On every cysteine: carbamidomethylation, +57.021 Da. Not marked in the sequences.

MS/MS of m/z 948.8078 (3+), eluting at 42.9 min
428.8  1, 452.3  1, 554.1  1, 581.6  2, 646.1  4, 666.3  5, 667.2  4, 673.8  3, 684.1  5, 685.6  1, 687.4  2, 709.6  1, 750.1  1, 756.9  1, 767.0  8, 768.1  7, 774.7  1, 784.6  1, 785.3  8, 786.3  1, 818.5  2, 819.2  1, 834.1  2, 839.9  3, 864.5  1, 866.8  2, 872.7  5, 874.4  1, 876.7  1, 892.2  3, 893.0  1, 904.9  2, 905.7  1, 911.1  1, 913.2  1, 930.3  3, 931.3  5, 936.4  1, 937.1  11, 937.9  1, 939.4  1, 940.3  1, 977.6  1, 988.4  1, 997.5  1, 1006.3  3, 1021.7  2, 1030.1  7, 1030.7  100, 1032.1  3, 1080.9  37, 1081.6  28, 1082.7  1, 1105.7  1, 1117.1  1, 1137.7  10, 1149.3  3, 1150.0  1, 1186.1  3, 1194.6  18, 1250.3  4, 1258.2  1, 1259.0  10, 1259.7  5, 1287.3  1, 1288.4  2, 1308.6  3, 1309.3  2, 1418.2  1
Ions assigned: y12^2+ 673.8; y18^2+ 1030.7; y19^2+ 1080.9; y20^2+ 1137.7; y21^2+ 1194.6; y22^2+ 1259.0; y22^3+ 839.9; y23^2+ 1308.6; b18^2+ 1006.3; y22-H2O^2+ 1250.3; b6-H2O 666.3
Interpretation: EVVENLTPEQCQAALKEAWTGAFPR
Est. probability: 99%
Mods: only the fixed ones; Theoretical neutral mass: 2843.3912 Da; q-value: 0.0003; Protein's organism: Akkermansia muciniphila; Observed mass: 2843.402 Da; Stretches of unproven order: E1-V2, P8-A13, A14-A18, W19-R25

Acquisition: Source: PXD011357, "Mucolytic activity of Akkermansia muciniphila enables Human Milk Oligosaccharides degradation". The sample derives from Akkermansia muciniphila ATCC BAA-835. Sample conditions: strain: Muc T (ATCC BAA-835); material: cells; genotype: wild type; medium: basal medium with 0.5% purified mucin; time: 15 h. Peptides were produced with trypsin as the protease. Recorded with CID fragmentation (instrument: LTQ Orbitrap). Fragments were measured at unit resolution, so match them within 0.5 m/z.